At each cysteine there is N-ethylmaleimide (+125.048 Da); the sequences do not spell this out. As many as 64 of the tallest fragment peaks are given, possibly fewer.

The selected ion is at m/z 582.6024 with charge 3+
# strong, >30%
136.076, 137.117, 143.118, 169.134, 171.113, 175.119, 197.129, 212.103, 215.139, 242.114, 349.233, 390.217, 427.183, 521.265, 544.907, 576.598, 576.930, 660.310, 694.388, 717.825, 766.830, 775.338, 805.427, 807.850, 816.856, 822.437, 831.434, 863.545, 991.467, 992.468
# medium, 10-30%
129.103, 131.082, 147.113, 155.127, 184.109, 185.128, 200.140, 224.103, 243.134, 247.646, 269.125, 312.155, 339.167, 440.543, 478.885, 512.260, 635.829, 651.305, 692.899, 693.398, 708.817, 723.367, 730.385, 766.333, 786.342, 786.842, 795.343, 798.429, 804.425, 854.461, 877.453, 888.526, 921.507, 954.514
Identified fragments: 175.119 (y_1), 247.646 (y_3²⁺), 390.217 (y_5²⁺), 521.265 (y_7²⁺), 660.310 (y_9²⁺), 717.825 (y_10²⁺), 478.885 (y_10³⁺), 775.338 (y_11²⁺), 197.129 (b_2), 312.155 (b_3), 427.183 (b_4), 786.342 (b_12²⁺), 512.260 (y_7-H2O²⁺), 651.305 (y_9-H2O²⁺), 708.817 (y_10-H2O²⁺), 766.333 (y_11-H2O²⁺), 766.830 (y_11-NH3²⁺), 795.343 (y_12-NH3²⁺), 169.134 (a_2), 576.598 (p-H2O³⁺), 576.930 (p-NH3³⁺), 136.076 (imm Y), 786.842 (b_12²⁺ M+1)
Best candidate: (+26)-LGDDYDFDREYRR
Probability: 0.50
Measured neutral mass: 1744.785 Da

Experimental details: Sample species: Drosophila melanogaster. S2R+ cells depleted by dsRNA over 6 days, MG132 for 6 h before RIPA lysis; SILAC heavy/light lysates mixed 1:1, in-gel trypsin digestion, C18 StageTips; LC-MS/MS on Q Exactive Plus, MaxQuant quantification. Sample details: strain: S2R+; material: cells; silac mix: Hakai knockdown (heavy) vs lacZ control knockdown (light), forward. The proteins were cleaved with trypsin. Which instrument and fragmentation? Q Exactive Plus and HCD.